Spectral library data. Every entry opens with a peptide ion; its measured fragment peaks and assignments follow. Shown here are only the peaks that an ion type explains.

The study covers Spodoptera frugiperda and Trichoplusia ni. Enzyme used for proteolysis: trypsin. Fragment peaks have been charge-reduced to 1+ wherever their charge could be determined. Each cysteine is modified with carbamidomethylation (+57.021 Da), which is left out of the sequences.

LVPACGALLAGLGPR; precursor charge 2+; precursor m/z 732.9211
133.043;22 [imm(C(cam))],
175.119;15 [y(1)],
185.165;43 [a(2)],
213.160;12 [b(2)],
289.096;29 [ACG internal],
312.167;7 [y(3)-NH3],
329.128;38 [PAC internal],
329.191;14 [y(3)],
386.149;8 [PACG internal],
402.179;9 [CGAL internal],
457.187;21 [PACGA internal],
499.299;29 [y(5)],
570.338;48 [y(6)],
683.424;58 [y(7)],
796.505;54 [y(8)],
867.543;24 [y(9)],
924.563;84 [y(10)],
1084.593;100 [y(11)],
1155.631;55 [y(12)],
1252.682;84 [y(13)]
Chance of being right: 99%

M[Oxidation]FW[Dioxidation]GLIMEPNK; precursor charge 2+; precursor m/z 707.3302
120.081;43 [imm(F)],
129.102;31 [y(1)-H2O],
130.087;14 [y(1)-NH3],
147.113;25 [y(1)],
231.113;8 [b(2)-CH4SO],
244.129;8 [y(2)-NH3],
261.156;20 [y(2)],
267.116;69 [a(2)],
295.111;14 [b(2)],
340.198;9 [y(3)-H2O],
341.182;13 [y(3)-NH3],
358.209;100 [y(3)],
469.241;21 [y(4)-H2O],
487.253;9 [y(4)],
618.292;17 [y(5)],
731.375;14 [y(6)],
901.484;9 [y(8)],
1101.536;15 [y(9)-H2O]
Chance of being right: 90%

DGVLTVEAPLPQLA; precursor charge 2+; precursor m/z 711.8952
173.056;9 [b(2)],
203.139;31 [y(2)],
244.129;24 [a(3)],
272.124;86 [b(3)],
298.140;6 [EAP internal],
300.155;6 [VEA internal],
313.186;7 [y(3)-H2O],
339.203;58 [LPQ internal],
385.209;16 [b(4)],
401.203;6 [TVEA internal],
411.223;25 [y(4)-NH3],
428.251;100 [y(4)],
436.257;16 [PLPQ internal],
468.245;30 [b(5)-H2O],
486.258;10 [b(5)],
567.316;17 [b(6)-H2O],
638.388;11 [y(6)],
767.395;15 [b(8)-H2O],
785.407;7 [b(8)]
Chance of being right: 99%